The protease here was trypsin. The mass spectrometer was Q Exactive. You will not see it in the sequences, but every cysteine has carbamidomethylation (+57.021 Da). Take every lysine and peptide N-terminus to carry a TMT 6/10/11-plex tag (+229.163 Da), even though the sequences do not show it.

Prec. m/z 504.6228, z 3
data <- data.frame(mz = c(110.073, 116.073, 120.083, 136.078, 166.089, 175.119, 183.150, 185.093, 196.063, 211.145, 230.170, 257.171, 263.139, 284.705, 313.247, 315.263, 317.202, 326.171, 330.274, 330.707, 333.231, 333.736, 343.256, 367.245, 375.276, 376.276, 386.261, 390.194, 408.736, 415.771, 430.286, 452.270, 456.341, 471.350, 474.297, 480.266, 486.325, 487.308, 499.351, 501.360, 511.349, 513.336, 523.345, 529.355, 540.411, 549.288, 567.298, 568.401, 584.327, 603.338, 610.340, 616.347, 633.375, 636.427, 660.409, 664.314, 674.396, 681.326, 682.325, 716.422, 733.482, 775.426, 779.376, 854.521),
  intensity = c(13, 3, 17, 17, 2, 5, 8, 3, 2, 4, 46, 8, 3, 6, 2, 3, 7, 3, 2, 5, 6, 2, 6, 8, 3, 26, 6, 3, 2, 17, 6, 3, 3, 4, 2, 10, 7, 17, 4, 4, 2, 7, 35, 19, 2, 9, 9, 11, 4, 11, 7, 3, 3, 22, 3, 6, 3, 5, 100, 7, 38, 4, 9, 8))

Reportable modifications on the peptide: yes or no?
None.

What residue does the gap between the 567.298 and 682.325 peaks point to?
The interval measures 115.027 and matches aspartate (D), residue mass 115.027.

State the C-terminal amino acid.
Phenylalanine (F)

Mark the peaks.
[(120.083, "imm. F"), (136.078, "imm. Y"), (166.089, "y1"), (183.150, "int(PL-28)"), (211.145, "int(PL)"), (230.170, "cleaved tag"), (317.202, "b1"), (367.245, "y4^2"), (415.771, "y5^2"), (452.270, "a2"), (471.350, "int(LK)"), (480.266, "b2"), (523.345, "y2"), (549.288, "b3-18"), (567.298, "b3"), (568.401, "int(PLK)"), (636.427, "y3"), (664.314, "b4-18"), (682.325, "b4"), (733.482, "y4"), (779.376, "b5")]

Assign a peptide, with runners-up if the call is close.
SYSDPPLKF (confidence 99%)

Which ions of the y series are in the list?
y1, y2, y3, y4 and y5.

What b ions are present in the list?
b1, b2, b3, b4 and b5.

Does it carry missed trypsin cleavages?
1 skipped, after K8.